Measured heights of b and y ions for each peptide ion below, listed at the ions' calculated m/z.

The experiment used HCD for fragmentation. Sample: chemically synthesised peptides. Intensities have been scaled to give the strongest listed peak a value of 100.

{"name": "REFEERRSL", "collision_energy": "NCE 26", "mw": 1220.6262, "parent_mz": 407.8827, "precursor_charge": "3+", "ions": {"132.10": [1, "y1"], "219.13": [2, "y2"], "266.17": [17, "y4^2+"], "286.15": [9, "b2"], "330.69": [100, "y5^2+"], "375.24": [3, "y3"], "424.21": [1, "b6^2+"], "433.22": [13, "b3"], "468.75": [8, "y7^2+"], "502.26": [4, "b7^2+"], "533.27": [7, "y8^2+"], "562.26": [51, "b4"], "691.30": [7, "b5"]}}

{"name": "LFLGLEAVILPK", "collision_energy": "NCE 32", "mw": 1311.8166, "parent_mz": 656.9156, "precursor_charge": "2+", "ions": {"147.11": [19, "y1"], "244.17": [48, "y2"], "261.16": [100, "b2"], "357.25": [23, "y3"], "374.24": [6, "b3"], "385.24": [3, "y7^2+"], "431.27": [10, "b4"], "441.79": [2, "y8^2+"], "470.33": [11, "y4"], "526.84": [4, "y10^2+"], "544.35": [3, "b5"], "569.40": [8, "y5"], "640.44": [20, "y6"], "744.43": [3, "b7"], "769.48": [33, "y7"], "843.50": [5, "b8"], "882.57": [13, "y8"], "939.59": [72, "y9"], "956.58": [2, "b9"], "1052.67": [56, "y10"], "1199.74": [5, "y11"]}}

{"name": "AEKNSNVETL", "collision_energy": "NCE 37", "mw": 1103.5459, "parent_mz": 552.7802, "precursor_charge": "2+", "ions": {"132.10": [61, "y1"], "201.09": [19, "b2"], "233.15": [100, "y2"], "322.65": [7, "b6^2+"], "329.18": [5, "b3"], "372.19": [5, "b7^2+"], "443.22": [14, "b4"], "530.26": [8, "b5"], "644.30": [46, "b6"], "743.37": [25, "b7"], "872.41": [9, "b8"], "904.47": [4, "y8"], "973.46": [1, "b9"]}}

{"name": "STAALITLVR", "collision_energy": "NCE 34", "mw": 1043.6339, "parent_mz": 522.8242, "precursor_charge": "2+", "ions": {"175.12": [42, "y1"], "189.09": [26, "b2"], "260.12": [27, "b3"], "274.19": [6, "y2"], "331.16": [33, "b4"], "387.27": [11, "y3"], "488.32": [61, "y4"], "601.40": [100, "y5"], "714.49": [69, "y6"], "785.52": [55, "y7"], "856.56": [68, "y8"]}}

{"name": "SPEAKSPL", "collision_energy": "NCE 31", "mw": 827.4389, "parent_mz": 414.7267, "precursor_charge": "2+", "ions": {"132.10": [3, "y1"], "185.09": [32, "b2"], "229.15": [48, "y2"], "314.13": [8, "b3"], "316.19": [22, "y3"], "371.21": [100, "y7^2+"], "385.17": [5, "b4"], "444.28": [10, "y4"], "513.27": [17, "b5"], "515.32": [25, "y5"], "600.30": [7, "b6"], "644.36": [24, "y6"]}}

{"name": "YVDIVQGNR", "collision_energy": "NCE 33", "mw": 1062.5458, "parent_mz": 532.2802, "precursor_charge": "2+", "ions": {"175.12": [4, "y1"], "263.14": [15, "b2"], "346.18": [9, "y3"], "378.17": [24, "b3"], "474.24": [20, "y4"], "491.25": [2, "b4"], "573.31": [37, "y5"], "686.39": [19, "y6"], "801.42": [100, "y7"], "900.49": [9, "y8"]}}

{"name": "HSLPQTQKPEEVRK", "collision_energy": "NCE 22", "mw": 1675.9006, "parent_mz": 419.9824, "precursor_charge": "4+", "ions": {"201.64": [8, "y3^2+"], "218.12": [5, "b4^2+"], "225.10": [10, "b2"], "266.17": [5, "y4^2+"], "282.15": [10, "b5^2+"], "338.18": [38, "b3"], "372.21": [8, "y9^3+"], "379.21": [5, "y6^2+"], "402.28": [5, "y3"], "435.24": [8, "b4"], "443.26": [10, "y7^2+"], "447.25": [10, "y11^3+"], "507.29": [18, "y8^2+"], "510.94": [8, "b13^3+"], "557.81": [100, "y9^2+"], "563.29": [10, "b5"], "573.80": [5, "b10^2+"], "621.84": [8, "y10^2+"], "638.32": [2, "b11^2+"], "670.37": [2, "y11^2+"], "757.42": [12, "y6"]}}

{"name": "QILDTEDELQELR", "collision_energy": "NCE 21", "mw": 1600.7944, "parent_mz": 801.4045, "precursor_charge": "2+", "ions": {"175.12": [33, "y1"], "242.15": [93, "b2"], "288.20": [33, "y2"], "355.23": [33, "b3"], "417.25": [47, "y3"], "470.26": [20, "b4"], "545.30": [53, "y4"], "566.78": [7, "y9^2+"], "571.31": [7, "b5"], "624.29": [13, "y10^2+"], "658.39": [33, "y5"], "680.83": [40, "y11^2+"], "700.35": [7, "b6"], "787.43": [27, "y6"], "902.46": [60, "y7"], "1031.50": [47, "y8"], "1132.55": [53, "y9"], "1247.57": [67, "y10"], "1360.66": [100, "y11"]}}

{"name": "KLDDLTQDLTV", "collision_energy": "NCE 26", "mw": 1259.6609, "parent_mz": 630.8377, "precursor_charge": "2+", "ions": {"118.09": [22, "y1"], "219.13": [91, "y2"], "242.19": [4, "b2"], "332.22": [2, "y3"], "343.69": [2, "b6^2+"], "357.21": [5, "b3"], "407.72": [2, "b7^2+"], "447.24": [1, "y4"], "465.23": [28, "b8^2+"], "472.24": [9, "b4"], "521.77": [8, "b9^2+"], "572.30": [92, "b10^2+"], "575.30": [3, "y5"], "585.32": [21, "b5"], "676.35": [3, "y6"], "686.37": [15, "b6"], "814.43": [17, "b7"], "929.46": [88, "b8"], "1042.54": [100, "b9"], "1143.59": [24, "b10"]}}

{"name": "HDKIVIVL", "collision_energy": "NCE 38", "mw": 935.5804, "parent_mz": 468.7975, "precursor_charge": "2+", "ions": {"132.10": [35, "y1"], "231.17": [33, "y2"], "247.64": [4, "b4^2+"], "253.09": [61, "b2"], "297.17": [15, "b5^2+"], "353.72": [11, "b6^2+"], "381.19": [39, "b3"], "494.27": [60, "b4"], "593.34": [100, "b5"], "706.42": [34, "b6"]}}

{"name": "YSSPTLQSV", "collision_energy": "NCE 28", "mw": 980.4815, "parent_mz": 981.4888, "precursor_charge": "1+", "ions": {"118.09": [2, "y1"], "205.12": [1, "y2"], "251.10": [2, "b2"], "333.18": [18, "y3"], "338.13": [5, "b3"], "435.19": [2, "b4"], "446.26": [9, "y4"], "536.24": [12, "b5"], "644.36": [100, "y6"], "649.32": [25, "b6"], "731.39": [33, "y7"], "777.38": [29, "b7"], "864.41": [8, "b8"]}}